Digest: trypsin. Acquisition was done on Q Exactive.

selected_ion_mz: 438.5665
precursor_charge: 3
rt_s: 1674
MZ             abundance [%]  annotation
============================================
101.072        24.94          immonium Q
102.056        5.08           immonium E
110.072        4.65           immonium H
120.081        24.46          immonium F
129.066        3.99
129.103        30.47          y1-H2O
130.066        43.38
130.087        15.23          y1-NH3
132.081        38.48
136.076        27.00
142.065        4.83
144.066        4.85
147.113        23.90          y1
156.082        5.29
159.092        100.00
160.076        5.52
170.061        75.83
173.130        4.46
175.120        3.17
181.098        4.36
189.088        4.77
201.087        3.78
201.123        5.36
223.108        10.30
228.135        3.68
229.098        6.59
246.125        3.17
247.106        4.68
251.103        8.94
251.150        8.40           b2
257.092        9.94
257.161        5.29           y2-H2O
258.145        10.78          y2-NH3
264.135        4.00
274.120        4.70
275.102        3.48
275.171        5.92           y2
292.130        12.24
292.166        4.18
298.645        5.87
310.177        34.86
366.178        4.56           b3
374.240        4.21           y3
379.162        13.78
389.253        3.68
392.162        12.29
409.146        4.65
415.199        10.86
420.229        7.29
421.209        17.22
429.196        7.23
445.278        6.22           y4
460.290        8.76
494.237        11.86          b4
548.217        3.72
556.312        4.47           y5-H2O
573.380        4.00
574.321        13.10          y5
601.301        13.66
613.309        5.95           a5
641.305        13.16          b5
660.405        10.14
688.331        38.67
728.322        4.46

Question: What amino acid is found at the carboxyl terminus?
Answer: Lysine, written K.

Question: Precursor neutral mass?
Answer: Neutral mass: 1312.678 Da; formula: (m/z − 1.00728) × 3.

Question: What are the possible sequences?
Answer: IHDQFVEAVQK (confident, 99%)